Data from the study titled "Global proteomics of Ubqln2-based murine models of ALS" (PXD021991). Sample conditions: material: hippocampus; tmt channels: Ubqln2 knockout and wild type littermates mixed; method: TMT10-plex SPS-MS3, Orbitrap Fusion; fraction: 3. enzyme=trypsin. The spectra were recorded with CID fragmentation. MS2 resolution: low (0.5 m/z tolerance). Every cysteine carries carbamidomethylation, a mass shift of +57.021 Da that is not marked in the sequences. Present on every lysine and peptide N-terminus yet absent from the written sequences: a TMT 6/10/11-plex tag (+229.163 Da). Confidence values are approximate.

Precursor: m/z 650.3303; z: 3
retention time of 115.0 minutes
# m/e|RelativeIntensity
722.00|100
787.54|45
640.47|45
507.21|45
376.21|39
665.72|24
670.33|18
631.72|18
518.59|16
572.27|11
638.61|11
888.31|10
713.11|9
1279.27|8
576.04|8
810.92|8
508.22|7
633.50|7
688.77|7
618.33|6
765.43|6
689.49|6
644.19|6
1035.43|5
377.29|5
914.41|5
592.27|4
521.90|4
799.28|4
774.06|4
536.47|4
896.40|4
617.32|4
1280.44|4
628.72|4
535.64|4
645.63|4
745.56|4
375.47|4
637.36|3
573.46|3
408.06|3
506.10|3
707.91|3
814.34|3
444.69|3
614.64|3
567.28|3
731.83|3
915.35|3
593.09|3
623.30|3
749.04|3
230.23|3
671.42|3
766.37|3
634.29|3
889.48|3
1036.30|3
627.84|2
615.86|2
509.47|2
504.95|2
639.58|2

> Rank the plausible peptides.
LTDSQNFDEYMK [99%]

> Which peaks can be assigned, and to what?
  376.21 y1
  507.21 y2
  670.33 y3
  799.28 y4
  914.41 y5
  888.31 b6
  444.69 b6^2
  1035.43 b7
  518.59 b7^2
  640.47 b9^2
  722.00 b10^2
  787.54 b11^2
  896.40 y5-H2O
  631.72 b9-H2O^2 or b9-NH3^2
  713.11 b10-H2O^2 or b10-NH3^2
  377.29 y1 isotope
  508.22 y2 isotope
  671.42 y3 isotope
  889.48 b6 isotope
  915.35 y5 isotope
  1036.30 b7 isotope

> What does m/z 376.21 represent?
m/z 376.21: y1, the last residue (K), charge 1+.

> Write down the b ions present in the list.
b6, b7, b9, b10 and b11.

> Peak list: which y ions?
y1, y2, y3, y4 and y5.